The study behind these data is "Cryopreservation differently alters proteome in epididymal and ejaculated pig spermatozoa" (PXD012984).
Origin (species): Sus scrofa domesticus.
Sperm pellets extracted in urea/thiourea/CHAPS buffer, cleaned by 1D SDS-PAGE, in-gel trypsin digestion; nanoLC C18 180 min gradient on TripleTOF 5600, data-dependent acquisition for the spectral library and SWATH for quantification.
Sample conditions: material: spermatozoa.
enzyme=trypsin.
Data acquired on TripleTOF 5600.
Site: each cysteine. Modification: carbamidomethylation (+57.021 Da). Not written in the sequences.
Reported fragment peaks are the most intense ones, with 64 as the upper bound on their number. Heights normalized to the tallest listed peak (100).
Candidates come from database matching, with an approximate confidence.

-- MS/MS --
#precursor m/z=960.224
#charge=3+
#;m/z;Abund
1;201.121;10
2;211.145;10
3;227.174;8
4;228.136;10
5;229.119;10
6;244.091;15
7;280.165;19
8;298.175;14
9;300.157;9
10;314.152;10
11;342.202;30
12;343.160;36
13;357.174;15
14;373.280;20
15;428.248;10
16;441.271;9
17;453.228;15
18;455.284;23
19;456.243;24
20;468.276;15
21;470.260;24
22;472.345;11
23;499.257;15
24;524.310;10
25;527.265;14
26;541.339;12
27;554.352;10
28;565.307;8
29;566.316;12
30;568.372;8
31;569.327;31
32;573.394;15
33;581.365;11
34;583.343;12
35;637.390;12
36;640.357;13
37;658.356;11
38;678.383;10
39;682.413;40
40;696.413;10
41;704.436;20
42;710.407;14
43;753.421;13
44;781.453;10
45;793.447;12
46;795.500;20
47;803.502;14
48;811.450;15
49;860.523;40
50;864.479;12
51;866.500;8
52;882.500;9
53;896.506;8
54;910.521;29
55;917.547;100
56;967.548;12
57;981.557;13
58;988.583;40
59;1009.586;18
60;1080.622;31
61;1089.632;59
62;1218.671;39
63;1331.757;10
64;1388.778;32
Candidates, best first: {"VQDLLLLDVAPLSLGLETAGGVMTVLIK": "99%"}
Modifications: none
Molecular formula: C131H228N30O39S
Theoretical neutral mass: 2877.6501 Da
Bond coverage: 21 of 27
Peak annotations: internal LS 201.121 | internal PL 211.145 | internal LL 227.174 | b2 228.136 | internal DL 229.119 | internal QD 244.091 | internal PLS-H2O 280.165 | internal PLS 298.175 | internal GLE 300.157 | internal DLL 342.202 | b3 343.160 | internal QDL 357.174 | y3 373.280 | a4 428.248 | internal LLDV 441.271 | internal DLLL 455.284 | b4 456.243 | internal QDLL 470.260 | y4 472.345 | b5 569.327 | y5 573.394 | internal PLSLGL 581.365 | b6 682.413 | y6 704.436 | b7 795.500 | y7 803.502 | y8 860.523 | b8 910.521 | y9 917.547 | y10 988.583 | b9 1009.586 | b10 1080.622 | y11 1089.632 | y12 1218.671 | y13 1331.757 | y14 1388.778